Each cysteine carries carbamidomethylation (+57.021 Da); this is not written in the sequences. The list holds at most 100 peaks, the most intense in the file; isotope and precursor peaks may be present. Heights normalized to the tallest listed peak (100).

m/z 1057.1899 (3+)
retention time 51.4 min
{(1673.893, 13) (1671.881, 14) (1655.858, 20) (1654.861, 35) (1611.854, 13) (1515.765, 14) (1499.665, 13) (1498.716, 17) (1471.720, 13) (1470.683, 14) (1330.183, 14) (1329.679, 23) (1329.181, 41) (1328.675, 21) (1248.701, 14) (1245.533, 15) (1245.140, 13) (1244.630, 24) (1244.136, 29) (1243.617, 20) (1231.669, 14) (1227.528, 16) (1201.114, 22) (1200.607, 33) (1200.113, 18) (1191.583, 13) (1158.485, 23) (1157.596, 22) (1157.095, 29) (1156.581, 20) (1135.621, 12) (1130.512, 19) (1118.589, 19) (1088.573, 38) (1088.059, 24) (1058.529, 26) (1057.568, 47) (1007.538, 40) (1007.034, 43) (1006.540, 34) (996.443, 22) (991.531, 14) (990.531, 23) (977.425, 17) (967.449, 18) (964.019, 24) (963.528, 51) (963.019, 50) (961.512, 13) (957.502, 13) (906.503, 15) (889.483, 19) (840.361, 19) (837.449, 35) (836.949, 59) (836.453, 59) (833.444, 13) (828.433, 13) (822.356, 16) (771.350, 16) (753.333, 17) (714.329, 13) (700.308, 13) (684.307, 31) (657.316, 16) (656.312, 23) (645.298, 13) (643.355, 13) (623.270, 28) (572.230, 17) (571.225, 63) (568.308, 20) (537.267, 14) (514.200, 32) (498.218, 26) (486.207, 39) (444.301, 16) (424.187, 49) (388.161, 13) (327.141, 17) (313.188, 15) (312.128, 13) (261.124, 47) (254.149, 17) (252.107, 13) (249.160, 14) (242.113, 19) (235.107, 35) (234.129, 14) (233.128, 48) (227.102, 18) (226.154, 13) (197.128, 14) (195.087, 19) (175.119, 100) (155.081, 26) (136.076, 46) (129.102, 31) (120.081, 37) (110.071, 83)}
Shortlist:
  DFGGHGLSSHYSPGVPYYLQTFVSEIRR, very strong, 99%
Mods: none
Cleavages seen: 15 of 27
Precursor neutral mass: 3168.548 Da
Order not fixed by the main ion series: D1-H5, P13-G14, P16-Y18, Q20-T21, F22-E25, I26-R27
Peak identities:
m/z 175.119: y1
m/z 444.301: y3
m/z 906.503: y7
m/z 1135.621: y9
m/z 568.308: y9++
m/z 1248.701: y10
m/z 1671.881: y13
m/z 836.453: y13++
m/z 963.019: y16++
m/z 1006.540: y17++
m/z 1088.059: y18++
m/z 1156.581: y19++
m/z 1200.113: y20++
m/z 1243.617: y21++
m/z 1328.675: y23++
m/z 514.200: b5
m/z 571.225: b6
m/z 684.307: b7
m/z 771.350: b8
m/z 498.218: b10++
m/z 1158.485: b11
m/z 1245.533: b12
m/z 623.270: b12++
m/z 700.308: b14++
m/z 643.355: y5-NH3
m/z 889.483: y7-NH3
m/z 990.531: y8-NH3
m/z 1118.589: y9-NH3
m/z 1231.669: y10-NH3
m/z 1654.861: y13-NH3
m/z 1191.583: y20-NH3++
m/z 753.333: b8-H2O
m/z 840.361: b9-H2O
m/z 977.425: b10-H2O
m/z 1227.528: b12-H2O
m/z 235.107: a2
m/z 486.207: a5
m/z 656.312: a7
m/z 155.081: internal PG
m/z 195.087: internal GH
m/z 197.128: internal VP
m/z 233.128: internal PY-CO
m/z 242.113: internal SPG
m/z 252.107: internal GGH
m/z 254.149: internal PGV
m/z 261.124: internal PY
m/z 312.128: internal SSH
m/z 388.161: internal SHY
m/z 424.187: internal PYY
m/z 537.267: internal PYYL
m/z 110.071: H immonium
m/z 120.081: F immonium
m/z 136.076: Y immonium
m/z 234.129: internal PY-CO iso1
m/z 572.230: b6 iso1
m/z 657.316: a7 iso1
m/z 836.949: y13++ iso1
m/z 837.449: y13++ iso2
m/z 963.528: y16++ iso1
m/z 991.531: y8-NH3 iso1
m/z 1007.034: y17++ iso1
m/z 1007.538: y17++ iso2
m/z 1200.607: y20++ iso1
m/z 1201.114: y20++ iso2
m/z 1329.181: y23++ iso1
m/z 1329.679: y23++ iso2
m/z 1330.183: y23++ iso3
m/z 1655.858: y13-NH3 iso1

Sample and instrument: Conditions of this sample: run type: standard. Ions fragmented via HCD. The sample consists of synthetic peptides.